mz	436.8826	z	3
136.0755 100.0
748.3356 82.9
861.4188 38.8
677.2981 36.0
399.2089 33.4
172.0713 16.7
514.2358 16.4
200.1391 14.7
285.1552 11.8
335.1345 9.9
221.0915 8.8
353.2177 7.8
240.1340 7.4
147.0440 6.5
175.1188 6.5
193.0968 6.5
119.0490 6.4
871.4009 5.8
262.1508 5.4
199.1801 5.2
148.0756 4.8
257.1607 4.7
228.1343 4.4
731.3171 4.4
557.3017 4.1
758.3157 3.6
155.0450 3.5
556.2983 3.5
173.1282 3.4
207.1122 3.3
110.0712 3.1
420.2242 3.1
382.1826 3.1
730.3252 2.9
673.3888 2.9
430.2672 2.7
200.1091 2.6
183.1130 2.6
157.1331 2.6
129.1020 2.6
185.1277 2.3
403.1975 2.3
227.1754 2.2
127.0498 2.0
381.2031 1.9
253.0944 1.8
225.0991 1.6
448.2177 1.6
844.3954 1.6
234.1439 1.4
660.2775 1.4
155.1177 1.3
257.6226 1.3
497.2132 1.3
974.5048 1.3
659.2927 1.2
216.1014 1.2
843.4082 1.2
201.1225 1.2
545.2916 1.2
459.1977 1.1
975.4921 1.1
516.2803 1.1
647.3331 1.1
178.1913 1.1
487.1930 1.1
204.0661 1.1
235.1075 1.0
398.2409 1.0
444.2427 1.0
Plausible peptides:
- YGNIIAYDHSR (99%)
Mods: none | Molecular formula: C58H85N17O18 | Monoisotopic mass: 1307.6258 Da | Precursor mass error: +0.1 ppm | Share of listed intensity explained: 82% | Residues whose order the peaks leave open: Y1-G2
Interpreted peaks:
H immonium 110.0712
Y immonium 136.0755
internal IA-CO 157.1331
internal GN 172.0713
y1 175.1188
internal IA 185.1277
a2 193.0968
internal II-CO 199.1801
y3^2+ 200.1091
internal NI-CO 200.1391
internal AY-CO 207.1122
b2 221.0915
internal HS 225.0991
internal II 227.1754
internal NI 228.1343
internal AY 235.1075
internal DH 253.0944
y4^2+ 257.6226
y2 262.1508
internal GNI 285.1552
b3 335.1345
y3-H2O 381.2031
y3-NH3 382.1826
internal GNII 398.2409
y3 399.2089
a4 420.2242
b4 448.2177
internal AYDH 487.1930
y4-NH3 497.2132
y4 514.2358
y5-H2O 659.2927
y5-NH3 660.2775
y5 677.2981
y6-H2O 730.3252
y6 748.3356
y7-H2O 843.4082
y7-NH3 844.3954
y7 861.4188
y8 974.5048

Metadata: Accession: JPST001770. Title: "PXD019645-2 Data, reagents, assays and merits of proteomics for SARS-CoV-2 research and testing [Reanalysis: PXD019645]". For digestion, trypsin was used. Instrument of acquisition: Orbitrap Fusion Lumos.